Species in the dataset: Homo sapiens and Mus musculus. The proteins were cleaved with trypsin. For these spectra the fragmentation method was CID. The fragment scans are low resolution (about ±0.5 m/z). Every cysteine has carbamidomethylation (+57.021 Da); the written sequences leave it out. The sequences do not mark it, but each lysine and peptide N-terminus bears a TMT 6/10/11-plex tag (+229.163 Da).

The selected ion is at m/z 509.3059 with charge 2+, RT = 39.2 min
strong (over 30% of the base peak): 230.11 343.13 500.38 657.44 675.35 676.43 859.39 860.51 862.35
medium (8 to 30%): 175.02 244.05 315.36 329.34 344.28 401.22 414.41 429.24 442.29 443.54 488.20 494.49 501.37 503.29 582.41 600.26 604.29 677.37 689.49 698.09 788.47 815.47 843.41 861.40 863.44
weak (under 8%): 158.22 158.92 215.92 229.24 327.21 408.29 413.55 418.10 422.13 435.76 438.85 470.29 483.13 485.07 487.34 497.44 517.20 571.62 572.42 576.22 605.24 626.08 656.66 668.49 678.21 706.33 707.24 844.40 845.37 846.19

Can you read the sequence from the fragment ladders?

The precursor ion (m/z 509.3059, charge 2+) has a neutral mass of 1016.597 Da.

Series: y; read from: C-terminus; start: water plus a proton (19.018):
y1 175.02: +156.00 = R
y3 418.10: +243.08 = a gap that could be D + Q, or E + N, or G + W, or R + S
y4 517.20: +99.10 = V
y5 604.29: +87.09 = S
y6 675.35: +71.06 = A
Whole peptide (MH+) minus the last y ion: 342.25 = L/I with the terminal +229.16

Here is the b series, read from the N-terminus and starting from a proton (1.007):
b2 414.41: +413.40 = a gap that could be A + L/I, or P + S, after taking off the terminal +229.16
b(n) 600.26: +185.85 = a gap that could be W, or A + D, or E + G, or S + V
b(n) 657.44: +57.18 = G
b(n) 843.41: +185.97 = W
What remains between the final b ion and the whole peptide (MH+, less water)? 156.18 = R

The matched peptide is LASVGWR, calculated mass 1016.597 Da. The mass differences alone cannot distinguish L from I.

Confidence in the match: confident
Peak labels: b5 = 657.44; y6 = 675.35; parent-18^2 = 500.38; y6+i = 676.43; b1 or y2-18 = 343.13; a6 = 815.47; b4 = 600.26; b6 = 843.41; y5 = 604.29; b2 = 414.41; y1 = 175.02; b4-18 = 582.41; a1 = 315.36; y3-17 = 401.22; b6+i = 844.40; y3 = 418.10; a4 = 572.42; immonium W = 158.92; y4 = 517.20; y5+i = 605.24